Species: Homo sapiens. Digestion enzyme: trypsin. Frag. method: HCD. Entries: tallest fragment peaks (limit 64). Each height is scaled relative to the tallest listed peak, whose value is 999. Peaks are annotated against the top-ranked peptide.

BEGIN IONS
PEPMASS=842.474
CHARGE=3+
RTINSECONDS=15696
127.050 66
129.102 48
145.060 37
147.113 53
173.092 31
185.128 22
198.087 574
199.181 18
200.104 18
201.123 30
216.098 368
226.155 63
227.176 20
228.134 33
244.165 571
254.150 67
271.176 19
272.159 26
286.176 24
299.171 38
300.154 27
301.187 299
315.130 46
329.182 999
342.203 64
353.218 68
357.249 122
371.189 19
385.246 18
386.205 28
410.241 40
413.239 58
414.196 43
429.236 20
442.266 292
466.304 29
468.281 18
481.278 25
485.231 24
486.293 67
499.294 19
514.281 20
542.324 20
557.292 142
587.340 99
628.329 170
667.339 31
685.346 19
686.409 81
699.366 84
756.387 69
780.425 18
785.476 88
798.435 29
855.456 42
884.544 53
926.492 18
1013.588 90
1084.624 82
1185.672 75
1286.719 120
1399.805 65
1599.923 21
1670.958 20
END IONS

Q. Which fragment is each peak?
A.
m/z 329.182: b3
m/z 198.087: b2-H2O
m/z 244.165: y2
m/z 216.098: b2
m/z 301.187: a3
m/z 442.266: b4
m/z 628.329: b6
m/z 557.292: b5
m/z 357.249: y3
m/z 1286.719: y12
m/z 587.340: y5
m/z 1013.588: y9
m/z 785.476: y7
m/z 699.366: b7
m/z 1084.624: y10
m/z 686.409: y6
m/z 1185.672: y11
m/z 756.387: b8
m/z 486.293: y4
m/z 254.150: int(ASL-H2O)
m/z 1399.805: y13
m/z 342.203: int(LLD)
m/z 226.155: y2-H2O
m/z 413.239: int(ALLD)
m/z 884.544: y8
m/z 147.113: y1
m/z 129.102: y1-H2O
m/z 315.130: int(DAAG)
m/z 855.456: b9
m/z 299.171: int(AAGV)
m/z 145.060: b1
m/z 228.134: int(AGV)
m/z 173.092: int(TA)
m/z 201.123: int(SL)
m/z 300.154: int(LDA)
m/z 272.159: int(ASL)
m/z 185.128: int(AL)
m/z 1599.923: y15
m/z 1670.958: y16
m/z 227.176: int(LL)
m/z 429.236: int(VVTE)
m/z 371.189: int(LDAA)
m/z 199.181: int(LL-CO)
m/z 926.492: b10
m/z 200.104: int(AAG)
m/z 468.281: y4-H2O
m/z 385.246: int(ASLL)

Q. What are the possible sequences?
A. (+43.01)-TALLDAAGVASLLTTAEVVVTEIPK - high, 99%

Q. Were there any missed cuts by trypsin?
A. Missed cleavages: none.

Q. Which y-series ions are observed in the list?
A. y1, y2, y3, y4, y5, y6, y7, y8, y9, y10, y11, y12, y13, y15 and y16.

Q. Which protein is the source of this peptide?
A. 60 kDa heat shock protein, mitochondrial (HSPD1, P10809), residues 527 to 551.